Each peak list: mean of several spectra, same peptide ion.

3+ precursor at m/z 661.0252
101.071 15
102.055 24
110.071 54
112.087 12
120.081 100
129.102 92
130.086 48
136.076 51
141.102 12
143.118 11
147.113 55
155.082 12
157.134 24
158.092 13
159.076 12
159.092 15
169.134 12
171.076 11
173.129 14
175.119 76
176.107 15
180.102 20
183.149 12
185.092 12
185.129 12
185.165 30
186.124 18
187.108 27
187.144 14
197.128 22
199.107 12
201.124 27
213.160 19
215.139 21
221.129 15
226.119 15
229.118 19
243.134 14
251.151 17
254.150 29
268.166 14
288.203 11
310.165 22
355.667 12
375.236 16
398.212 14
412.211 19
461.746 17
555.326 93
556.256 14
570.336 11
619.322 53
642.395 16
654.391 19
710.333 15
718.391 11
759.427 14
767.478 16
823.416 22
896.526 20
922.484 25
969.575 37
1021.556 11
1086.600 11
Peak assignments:
102.055 immonium E
110.071 immonium H
112.087 immonium R-NH3
158.092 y1-NH3
175.119 y1
197.128 b2-CH4SO
268.166 b3-CH4SO
310.165 y5 2+
355.667 b7 2+
375.236 y3
412.211 b8 2+
461.746 b9 2+
555.326 y5-CH4SO
556.256 b5
619.322 y5
654.391 y6-CH4SO
710.333 b7
718.391 y6
759.427 b8-CH4SO
767.478 y7-CH4SO
823.416 b8
896.526 y8-CH4SO
922.484 b9
1021.556 b10
1086.600 b11-CH4SO
Candidate peptides: {"LM(+15.99)ASHPGLVVELVPM(+15.99)VTR": "confident"}
Modified residues: oxidation on M2 and oxidation on M15 | Elemental formula: C87H149N23O25S2 | Matched intensity: 40% | Cleavages seen: 9 of 17 | Protein: Porphobilinogen deaminase (hemC, P06983) | Taxon: Escherichia coli | Order not fixed by the main ion series: L1-H5, P6-G7, E11-L12, P14-M15, V16-T17

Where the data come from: Sample species: Escherichia coli. MS/MS fragmentation: HCD.